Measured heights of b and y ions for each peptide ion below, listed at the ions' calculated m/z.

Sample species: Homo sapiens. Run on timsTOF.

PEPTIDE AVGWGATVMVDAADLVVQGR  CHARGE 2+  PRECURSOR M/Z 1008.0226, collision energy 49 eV
228.134 657 b3
459.267 447 y4
471.235 999 b5
542.272 430 b6
558.336 464 y5
643.320 570 b7
671.420 368 y6
742.388 464 b8
786.447 464 y7
857.484 666 y8
928.521 473 y9
1043.548 736 y10
1142.616 482 y11
1158.561 359 b12
1229.598 307 b13
1273.657 596 y12
1372.725 430 y13
1473.773 175 y14
1544.810 500 y15

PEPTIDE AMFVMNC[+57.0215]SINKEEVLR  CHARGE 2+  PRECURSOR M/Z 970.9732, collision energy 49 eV
350.153 526 b3
449.222 289 b4
516.314 315 y4
580.262 368 b5
645.357 999 y5
694.305 776 b6
773.452 368 y6
887.495 605 y7
1087.611 447 y9
1247.641 131 y10
1361.684 565 y11
1492.725 158 y12

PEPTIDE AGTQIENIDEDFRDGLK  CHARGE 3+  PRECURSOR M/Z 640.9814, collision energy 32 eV
317.218 537 y3
490.246 442 y8++
547.759 778 y9++
588.346 315 y5
600.299 999 b6
725.844 704 y12++
735.415 436 y6
782.386 570 y13++
846.415 731 y14++
979.484 382 y8
1094.511 275 y9

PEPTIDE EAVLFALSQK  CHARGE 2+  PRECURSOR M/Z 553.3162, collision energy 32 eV
300.155 537 b3
362.203 666 y3
475.287 278 y4
546.325 999 y5
693.393 462 y6
744.429 721 b7
806.477 398 y7
905.545 666 y8

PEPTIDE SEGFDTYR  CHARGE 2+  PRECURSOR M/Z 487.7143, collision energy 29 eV
274.103 83 b3
338.182 147 y2
421.172 26 b4
439.230 344 y3
554.257 450 y4
637.246 132 b6
701.325 173 y5
758.347 999 y6
887.389 101 y7

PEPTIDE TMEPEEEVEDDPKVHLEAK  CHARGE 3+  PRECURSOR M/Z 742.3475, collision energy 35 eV
233.095 999 b2
597.336 120 y5
640.828 245 y11++
921.552 163 y8
932.452 456 y16++
996.973 442 y17++

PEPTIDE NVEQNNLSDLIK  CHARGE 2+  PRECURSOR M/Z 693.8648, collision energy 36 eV
260.197 785 y2
343.161 683 b3
373.281 550 y3
575.340 754 y5
585.263 693 b5
688.424 245 y6
802.467 999 y7
812.390 285 b7
899.422 92 b8
916.510 601 y8
1044.568 92 y9
1173.611 275 y10

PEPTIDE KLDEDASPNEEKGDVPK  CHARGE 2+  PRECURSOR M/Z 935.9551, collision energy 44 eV
343.234 886 y3
357.213 618 b3
486.256 999 b4
601.283 824 b5
759.352 855 b7
1112.558 134 y10

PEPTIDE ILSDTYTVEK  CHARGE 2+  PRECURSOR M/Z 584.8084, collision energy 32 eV
276.155 359 y2
375.224 243 y3
476.271 295 y4
639.335 521 y5
740.383 380 y6
855.409 188 y7
942.441 999 y8
1022.504 273 b9
1055.526 213 y9

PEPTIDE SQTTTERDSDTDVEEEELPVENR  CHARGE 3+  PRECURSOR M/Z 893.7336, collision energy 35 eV
317.146 552 b3
364.208 321 y6++
418.193 356 b4
418.204 634 y3
517.273 291 y4
557.772 343 y9++
614.326 999 y5
622.294 426 y10++
669.276 639 b12++
671.828 586 y11++
718.810 569 b13++
727.410 369 y6
779.865 434 y13++
783.332 395 b14++
837.379 382 y14++
847.853 621 b15++
856.452 226 y7
912.374 434 b16++
976.896 391 b17++
985.495 365 y8
1006.444 182 b9
1033.438 230 b18++
1114.537 261 y9
1182.028 261 y20++
1232.552 178 y21++
1243.580 174 y10
1337.545 130 b12

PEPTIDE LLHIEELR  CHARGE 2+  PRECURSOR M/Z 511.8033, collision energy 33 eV
227.175 65 b2
288.203 153 y2
364.234 209 b3
417.246 75 y3
477.318 55 b4
546.288 824 y4
606.361 36 b5
659.372 999 y5
735.404 74 b6
796.431 566 y6
848.488 23 b7
909.515 150 y7

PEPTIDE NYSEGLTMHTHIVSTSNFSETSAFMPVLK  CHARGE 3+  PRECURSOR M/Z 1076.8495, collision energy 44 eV
359.265 683 y3
456.318 452 y4
551.210 307 b5
587.359 478 y5
692.819 743 b12++
734.427 666 y6
742.354 538 b13++
765.341 77 b7
805.464 615 y7
879.909 999 b16++
892.496 470 y8
993.544 205 y9
1010.465 649 b18++
1118.502 512 b20++
1167.083 640 y21++
1169.026 470 b21++
1248.061 504 b23++